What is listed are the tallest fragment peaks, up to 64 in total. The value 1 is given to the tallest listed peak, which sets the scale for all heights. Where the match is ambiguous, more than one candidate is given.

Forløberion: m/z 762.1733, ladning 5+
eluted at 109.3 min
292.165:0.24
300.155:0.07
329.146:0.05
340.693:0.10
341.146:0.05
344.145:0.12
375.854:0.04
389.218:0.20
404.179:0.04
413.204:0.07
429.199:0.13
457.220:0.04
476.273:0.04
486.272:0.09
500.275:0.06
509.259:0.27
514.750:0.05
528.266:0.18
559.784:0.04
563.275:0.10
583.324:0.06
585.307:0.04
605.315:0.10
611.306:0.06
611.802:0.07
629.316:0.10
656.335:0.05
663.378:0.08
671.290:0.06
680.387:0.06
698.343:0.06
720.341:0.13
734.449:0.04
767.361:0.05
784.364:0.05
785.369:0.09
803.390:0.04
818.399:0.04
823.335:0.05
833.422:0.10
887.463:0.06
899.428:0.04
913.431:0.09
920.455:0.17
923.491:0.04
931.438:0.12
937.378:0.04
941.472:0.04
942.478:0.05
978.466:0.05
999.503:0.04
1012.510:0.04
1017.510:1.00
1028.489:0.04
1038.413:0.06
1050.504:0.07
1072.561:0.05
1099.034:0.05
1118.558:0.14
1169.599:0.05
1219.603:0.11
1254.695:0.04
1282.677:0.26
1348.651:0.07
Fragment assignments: y9 = 1017.510, y9^2 = 509.259, int(PPP) = 292.165, int(PPPP) = 389.218, b5 = 528.266, y8 = 920.455, y10 = 1118.558, b4 = 429.199, y6 = 720.341, b9 = 931.438, int(DEV) = 344.145, y11 = 1219.603, y5 = 605.315, b6 = 629.316, y7 = 833.422, int(PPPPP) = 486.272, b8-H2O = 785.369, b9-H2O = 913.431, b3 = 300.155, y12 = 1348.651, int(PSLD) = 413.204, y19^2 = 1050.504, a5 = 500.275, int(PPPPPP) = 583.324, int(PSLDEE) = 671.290, b7-H2O = 698.343, b6-H2O = 611.306, int(QEA) = 329.146, y20^2 = 1099.034, y9-H2O = 999.503, y10^2 = 559.784, y4 = 476.273, int(TSSQ) = 404.179, b10 = 1028.489
What it could be:
- ALDEVTSSQPPPPPPPPPPTQEAQETTPSLDEELSK [very high]
Theoretical neutral mass: 3805.8422 Da | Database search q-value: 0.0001 | Protein match: Drebrin (Dbn1, Q9QXS6) | Residues: 403-438 | Order taken from the database: A1-D3, S7-Q9, P18-Q24, E33-K36

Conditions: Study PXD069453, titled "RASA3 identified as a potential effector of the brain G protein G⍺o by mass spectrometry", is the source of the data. Species sampled: Mus musculus. Sample details: material: whole brain lysate immunoprecipitate; treatment: control IgG IP; extract: gel plug in-gel tryptic digest. Protease: trypsin. For these measurements the instrument was Q Exactive Plus.